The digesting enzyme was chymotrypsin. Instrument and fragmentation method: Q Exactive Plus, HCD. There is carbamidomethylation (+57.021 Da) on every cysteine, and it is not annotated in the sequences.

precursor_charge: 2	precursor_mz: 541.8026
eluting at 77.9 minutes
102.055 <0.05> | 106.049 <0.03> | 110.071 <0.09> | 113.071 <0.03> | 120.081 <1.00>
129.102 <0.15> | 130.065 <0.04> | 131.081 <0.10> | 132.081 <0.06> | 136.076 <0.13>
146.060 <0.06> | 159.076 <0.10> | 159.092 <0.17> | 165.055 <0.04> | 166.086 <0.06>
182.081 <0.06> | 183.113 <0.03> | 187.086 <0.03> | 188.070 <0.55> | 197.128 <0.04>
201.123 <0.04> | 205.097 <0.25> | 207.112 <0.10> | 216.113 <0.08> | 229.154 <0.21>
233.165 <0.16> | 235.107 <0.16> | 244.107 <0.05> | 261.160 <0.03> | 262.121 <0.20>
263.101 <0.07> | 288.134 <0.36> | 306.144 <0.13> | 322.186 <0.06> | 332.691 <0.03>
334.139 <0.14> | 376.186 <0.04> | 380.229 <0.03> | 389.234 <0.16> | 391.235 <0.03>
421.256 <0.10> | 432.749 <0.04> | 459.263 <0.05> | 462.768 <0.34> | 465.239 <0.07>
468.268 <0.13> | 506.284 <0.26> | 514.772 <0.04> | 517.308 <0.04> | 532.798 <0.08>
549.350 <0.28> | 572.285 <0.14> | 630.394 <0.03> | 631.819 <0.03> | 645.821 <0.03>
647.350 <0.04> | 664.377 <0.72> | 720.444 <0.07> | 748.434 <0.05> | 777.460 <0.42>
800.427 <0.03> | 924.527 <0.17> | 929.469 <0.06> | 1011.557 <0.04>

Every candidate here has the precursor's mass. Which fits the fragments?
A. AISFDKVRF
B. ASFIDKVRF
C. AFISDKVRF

The answer is B, ASFIDKVRF.

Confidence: almost certain
Interpreted peaks:
120.081: imm F
131.081: a2
159.076: b2
166.086: y1
207.112: int(SF-28)
233.165: int(FI-28)
235.107: int(SF)
261.160: int(FI)
288.134: b3-18
306.144: b3
322.186: y2
332.691: y5^2
376.186: int(FID)
380.229: y6-18^2
389.234: y6^2
421.256: y3
459.263: b8^2
462.768: y7^2
506.284: y8^2
532.798: parent-18^2
549.350: y4
647.350: y5-17
664.377: y5
777.460: y6
924.527: y7
1011.557: y8